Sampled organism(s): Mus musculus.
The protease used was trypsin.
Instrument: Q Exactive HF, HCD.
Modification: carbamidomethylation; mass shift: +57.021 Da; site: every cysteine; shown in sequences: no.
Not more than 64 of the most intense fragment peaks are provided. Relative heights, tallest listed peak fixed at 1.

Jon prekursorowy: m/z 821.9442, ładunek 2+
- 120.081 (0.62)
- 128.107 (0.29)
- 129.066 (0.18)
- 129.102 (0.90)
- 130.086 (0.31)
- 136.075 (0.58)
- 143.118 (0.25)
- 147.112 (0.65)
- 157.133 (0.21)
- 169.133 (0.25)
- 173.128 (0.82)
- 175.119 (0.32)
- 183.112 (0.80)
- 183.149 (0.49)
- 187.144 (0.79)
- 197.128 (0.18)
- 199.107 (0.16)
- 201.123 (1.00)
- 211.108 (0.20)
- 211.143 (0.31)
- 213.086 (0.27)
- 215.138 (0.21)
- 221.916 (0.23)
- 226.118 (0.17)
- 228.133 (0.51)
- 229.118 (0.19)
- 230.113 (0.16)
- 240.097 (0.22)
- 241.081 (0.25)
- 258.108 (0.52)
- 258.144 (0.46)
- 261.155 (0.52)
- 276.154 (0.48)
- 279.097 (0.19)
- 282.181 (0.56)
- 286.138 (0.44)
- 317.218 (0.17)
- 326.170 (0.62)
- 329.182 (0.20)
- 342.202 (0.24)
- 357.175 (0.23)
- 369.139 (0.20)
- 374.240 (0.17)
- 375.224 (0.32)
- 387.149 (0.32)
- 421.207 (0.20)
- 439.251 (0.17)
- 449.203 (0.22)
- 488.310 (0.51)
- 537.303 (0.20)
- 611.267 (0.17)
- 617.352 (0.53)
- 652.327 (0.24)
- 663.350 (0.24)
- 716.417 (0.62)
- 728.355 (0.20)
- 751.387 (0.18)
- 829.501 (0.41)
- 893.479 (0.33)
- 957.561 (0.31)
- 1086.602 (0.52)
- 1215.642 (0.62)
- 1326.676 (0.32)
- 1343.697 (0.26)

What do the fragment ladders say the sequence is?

The uncharged mass of the precursor at m/z 821.9442 (2+) is 1641.874 Da.

y ladder (C-terminus first), start = water + proton (19.018):
y1 147.112: +128.094 = K
y2 276.154: +129.042 = E
y3 375.224: +99.070 = V
y4 488.310: +113.086 = L/I
y5 617.352: +129.042 = E
y6 716.417: +99.065 = V
y7 829.501: +113.084 = L/I
y8 957.561: +128.060 = Q
y9 1086.602: +129.041 = E
y10 1215.642: +129.040 = E
y11 1343.697: +128.055 = Q
Difference between MH+ and the last y ion: 299.18 = an unresolved gap

Putting the steps together: <299.18>QEEQLVELVEK. This is not a full sequence. Each L may be isoleucine.

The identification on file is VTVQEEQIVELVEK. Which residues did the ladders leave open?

- VTV: calculated 299.185, observed 299.18
The whole peptide comes to 1641.883 Da, against 1641.874 measured.

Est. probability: 99%
Fragment annotation:
mz,ion
147.112,y1
276.154,y2
375.224,y3
488.310,y4
617.352,y5
716.417,y6
829.501,y7
957.561,y8
1086.602,y9
1215.642,y10
1343.697,y11
201.123,b2
129.102,y1-H2O
130.086,y1-NH3
258.144,y2-H2O
1326.676,y11-NH3
663.350,y11-H2O++
183.112,b2-H2O
282.181,b3-H2O
173.128,a2
211.108,int VE-H2O
228.133,int VQ
229.118,int VE
230.113,int QE-CO
240.097,int QE-H2O
258.108,int QE
329.182,int TVQ
342.202,int IVE
357.175,int VQE
369.139,int QEE-H2O
387.149,int QEE